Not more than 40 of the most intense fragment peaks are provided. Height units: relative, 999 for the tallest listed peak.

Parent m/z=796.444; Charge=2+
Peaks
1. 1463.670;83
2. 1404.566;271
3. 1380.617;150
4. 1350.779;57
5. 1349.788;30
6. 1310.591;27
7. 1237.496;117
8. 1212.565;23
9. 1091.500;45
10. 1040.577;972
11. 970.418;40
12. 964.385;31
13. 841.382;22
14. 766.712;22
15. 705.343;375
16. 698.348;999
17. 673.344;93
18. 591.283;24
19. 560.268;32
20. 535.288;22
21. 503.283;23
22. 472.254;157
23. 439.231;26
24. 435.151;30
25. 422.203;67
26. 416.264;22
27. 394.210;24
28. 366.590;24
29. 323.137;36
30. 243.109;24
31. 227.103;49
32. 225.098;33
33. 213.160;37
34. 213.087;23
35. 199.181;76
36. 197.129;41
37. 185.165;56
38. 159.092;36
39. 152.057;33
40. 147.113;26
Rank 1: QNPVLPPTITDQIR, probable, 90%
Calculated mass: 1590.8730 Da
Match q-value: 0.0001
From protein: General transcription factor IIH subunit 4 (Gtf2h4, O70422)
Organism: Mus musculus
Measured neutral mass: 1590.873 Da
Assigned peaks: b2-H2O (225.098) | b2 (243.109) | b3-NH3 (323.137) | y3 (416.264) | b4-NH3 (422.203) | b4 (439.231) | b5-NH3 (535.288) | y9 (1040.577) | y12 (1349.788)

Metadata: Sample species: Mus musculus. Experimental condition: material: RNA pull-down eluate from differentiated neuronal cell lysate; extract: desthiobiotinylated RNA affinity purification. Protease for the digest: trypsin. Acquisition was done on Q Exactive HF. Multiply charged fragments may be listed at their singly charged m/z, since the data were charge-deconvoluted.